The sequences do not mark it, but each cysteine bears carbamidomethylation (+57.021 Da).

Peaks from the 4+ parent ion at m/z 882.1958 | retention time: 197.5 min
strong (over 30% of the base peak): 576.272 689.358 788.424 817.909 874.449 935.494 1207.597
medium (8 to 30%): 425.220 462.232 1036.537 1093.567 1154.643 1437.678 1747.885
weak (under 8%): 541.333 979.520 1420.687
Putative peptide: AIKDIKEQEVYMGEIPLMTENGTFVINGTER - 90%
Mods: none | Calculated mass: 3524.7531 Da | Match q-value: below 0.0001 | Organism: Pseudomonas putida
Fragment assignments: 462.232 -> y4, 541.333 -> b5, 576.272 -> y5, 689.358 -> y6, 788.424 -> y7, 817.909 -> b14²⁺, 874.449 -> b15²⁺, 935.494 -> y8, 979.520 -> b17²⁺, 1036.537 -> y9, 1093.567 -> y10, 1154.643 -> b10, 1207.597 -> y11, 1420.687 -> y13-NH3, 1437.678 -> y13, 1747.885 -> b15

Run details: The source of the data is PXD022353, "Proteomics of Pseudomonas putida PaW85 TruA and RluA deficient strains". The biological material was derived from Pseudomonas putida KT2440. Experimental condition: strain: PaW85 (KT2440 isogenic); material: whole cells; genotype: wild type; medium: M9 glucose + casamino acids; time: mid-log phase. Digested with trypsin. MS instrument: LTQ Orbitrap XL.